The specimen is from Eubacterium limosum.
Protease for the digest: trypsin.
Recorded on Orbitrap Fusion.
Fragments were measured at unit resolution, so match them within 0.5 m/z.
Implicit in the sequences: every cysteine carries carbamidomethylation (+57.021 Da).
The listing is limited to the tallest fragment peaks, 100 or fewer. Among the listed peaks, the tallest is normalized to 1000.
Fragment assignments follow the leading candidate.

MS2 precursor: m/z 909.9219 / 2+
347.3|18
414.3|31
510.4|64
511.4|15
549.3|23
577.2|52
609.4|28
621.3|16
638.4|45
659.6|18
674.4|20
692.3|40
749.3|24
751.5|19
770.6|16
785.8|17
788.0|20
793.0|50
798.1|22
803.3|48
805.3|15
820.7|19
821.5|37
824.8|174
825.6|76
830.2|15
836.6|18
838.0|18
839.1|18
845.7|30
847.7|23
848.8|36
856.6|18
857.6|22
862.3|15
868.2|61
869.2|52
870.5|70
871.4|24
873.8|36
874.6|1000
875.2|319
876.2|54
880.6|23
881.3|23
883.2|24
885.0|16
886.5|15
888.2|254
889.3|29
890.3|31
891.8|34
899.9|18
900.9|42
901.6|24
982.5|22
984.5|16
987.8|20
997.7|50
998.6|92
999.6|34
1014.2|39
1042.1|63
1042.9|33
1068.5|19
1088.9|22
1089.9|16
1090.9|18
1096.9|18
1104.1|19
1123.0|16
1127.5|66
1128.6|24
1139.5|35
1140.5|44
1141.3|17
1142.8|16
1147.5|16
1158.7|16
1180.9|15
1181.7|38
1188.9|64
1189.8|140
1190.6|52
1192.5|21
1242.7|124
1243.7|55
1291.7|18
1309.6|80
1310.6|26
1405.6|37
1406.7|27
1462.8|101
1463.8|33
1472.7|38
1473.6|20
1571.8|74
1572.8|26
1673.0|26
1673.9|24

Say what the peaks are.
ion	m/z
y3 +VTK	347.3
y4 +Y	510.4
y5 +Q	638.4
y6 +I	751.5
y8 +SC	998.6
y9 +E	1127.5
y10 +D	1242.7
y11 +Y	1405.6
y12 +G	1462.8
y13^2 +W	824.8
b4	414.3
b5 +Y	577.2
b6 +D	692.3
b7 +E	821.5
b10 +SCI	1181.7
b11 +Q	1309.6
b12 +Y	1472.7
b13 +V	1571.8
b6-H2O	674.4
a5	549.3
y4 M+1	511.4
y8 M+1	999.6
y9 M+1	1128.6
y10 M+1	1243.7
b11 M+1	1310.6
y11 M+1	1406.7
y12 M+1	1463.8
b12 M+1	1473.6
b13 M+1	1572.8

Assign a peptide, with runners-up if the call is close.
GLWGYDESCIQYVTK (prob. 99%)